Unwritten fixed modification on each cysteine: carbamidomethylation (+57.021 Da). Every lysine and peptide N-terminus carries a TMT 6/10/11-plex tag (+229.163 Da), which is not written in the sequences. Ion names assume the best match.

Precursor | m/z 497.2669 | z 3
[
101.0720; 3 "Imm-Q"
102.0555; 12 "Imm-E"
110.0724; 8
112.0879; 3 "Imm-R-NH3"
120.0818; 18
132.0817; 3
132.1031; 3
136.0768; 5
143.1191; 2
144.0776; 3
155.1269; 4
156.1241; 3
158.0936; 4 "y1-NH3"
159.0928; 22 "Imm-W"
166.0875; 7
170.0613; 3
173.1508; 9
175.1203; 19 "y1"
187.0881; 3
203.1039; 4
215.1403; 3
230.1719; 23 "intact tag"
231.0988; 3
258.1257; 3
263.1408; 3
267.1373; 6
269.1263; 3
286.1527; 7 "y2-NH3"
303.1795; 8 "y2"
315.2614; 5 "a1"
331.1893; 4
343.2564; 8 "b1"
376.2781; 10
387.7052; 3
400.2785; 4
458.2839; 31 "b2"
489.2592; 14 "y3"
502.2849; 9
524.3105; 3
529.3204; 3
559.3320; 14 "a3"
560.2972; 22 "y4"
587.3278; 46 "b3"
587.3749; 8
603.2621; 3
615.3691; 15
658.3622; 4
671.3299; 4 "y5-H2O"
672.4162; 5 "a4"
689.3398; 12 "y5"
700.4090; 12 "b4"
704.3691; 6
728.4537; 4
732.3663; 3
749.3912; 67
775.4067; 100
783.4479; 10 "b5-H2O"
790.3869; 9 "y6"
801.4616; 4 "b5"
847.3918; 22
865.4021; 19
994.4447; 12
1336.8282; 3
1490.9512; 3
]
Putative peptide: LDELTEAWQR
Confidence: 0.99
Lower-ranked matches: nothing close
Theoretical neutral mass: 1488.7775 Da
Error: +0.9 ppm
Intensity explained: 43%
Bond coverage: 9 of 9
Order not shown by the fragments: none

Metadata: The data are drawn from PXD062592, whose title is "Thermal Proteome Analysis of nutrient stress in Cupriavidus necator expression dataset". The sample material stems from Cupriavidus necator H16. The sample: strain: H16; material: cells. enzyme=trypsin. MS used: Q Exactive. Charge deconvolution was applied to those fragments whose charge was readable.